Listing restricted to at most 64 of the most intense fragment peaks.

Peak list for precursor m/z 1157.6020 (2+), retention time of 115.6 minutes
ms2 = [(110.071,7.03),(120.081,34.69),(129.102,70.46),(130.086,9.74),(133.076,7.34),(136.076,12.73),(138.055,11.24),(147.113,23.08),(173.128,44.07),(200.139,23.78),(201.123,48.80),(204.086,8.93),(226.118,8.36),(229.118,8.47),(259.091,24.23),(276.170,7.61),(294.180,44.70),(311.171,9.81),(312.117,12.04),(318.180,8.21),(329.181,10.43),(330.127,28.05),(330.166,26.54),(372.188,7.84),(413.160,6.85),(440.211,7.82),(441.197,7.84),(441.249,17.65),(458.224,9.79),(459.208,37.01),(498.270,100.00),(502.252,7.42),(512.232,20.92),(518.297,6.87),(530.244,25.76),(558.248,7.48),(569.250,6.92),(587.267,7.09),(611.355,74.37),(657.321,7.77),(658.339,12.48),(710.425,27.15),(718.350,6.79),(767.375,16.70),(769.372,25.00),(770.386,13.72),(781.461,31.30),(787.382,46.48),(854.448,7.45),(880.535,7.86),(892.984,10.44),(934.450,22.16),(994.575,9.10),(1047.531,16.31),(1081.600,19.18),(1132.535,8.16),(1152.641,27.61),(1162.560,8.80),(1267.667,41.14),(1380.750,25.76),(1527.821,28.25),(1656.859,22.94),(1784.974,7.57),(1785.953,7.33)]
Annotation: y1+ +K at 147.113; y2+ +F at 294.180; y3+ +F at 441.249; y4+ +G at 498.270; y5+ +I at 611.355; y6+ +V at 710.425; y7+ +A at 781.461; y8+ +V at 880.535; y9+ +N at 994.575; y10+ +S at 1081.600; y11+ +A at 1152.641; y12+ +D at 1267.667; y13+ +I at 1380.750; y14+ +F at 1527.821; y15+ +E at 1656.859; y16++ +K at 892.984; b2+ +TV at 201.123; b3+ +E at 330.166; b4+ +E at 459.208; b5+ +A at 530.244; b6+ +K at 658.339; b7+ +E at 787.382; b8+ +F at 934.450; b9+ +I at 1047.531; b10+ +D at 1162.560; b14++ at 767.375; y1-H2O+ at 129.102; y1-NH3+ at 130.086; y2-H2O+ at 276.170; b4-H2O+ at 441.197; b5-H2O+ at 512.232; b7-H2O+ at 769.372; a2+ at 173.128; a5+ at 502.252; int(AK) at 200.139; int(VE) at 229.118; int(EE) at 259.091; int(EAK-H2O) at 311.171; int(EEA-H2O) at 312.117; int(IGF) at 318.180; int(EAK) at 329.181; int(EEA) at 330.127; int(ASNV) at 372.188; int(EEAK) at 458.224; int(KEFI) at 518.297; immonium F at 120.081
Likeliest peptide: TVEEAKEFIDASNVAVIGFFK, very strong
PTMs: none
Formula: C107H164N24O33
Precursor mass error: +0.1 ppm
Matched intensity: 88%
Organism: Tenebrio molitor
Observed mass: 2313.189 Da

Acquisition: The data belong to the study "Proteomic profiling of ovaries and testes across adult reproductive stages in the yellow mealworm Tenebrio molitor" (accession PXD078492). The sample material stems from Tenebrio molitor. The sample: material: ovary; time: 1 days post-eclosion. The proteins underwent trypsin digestion. Setup: Q Exactive HF, HCD.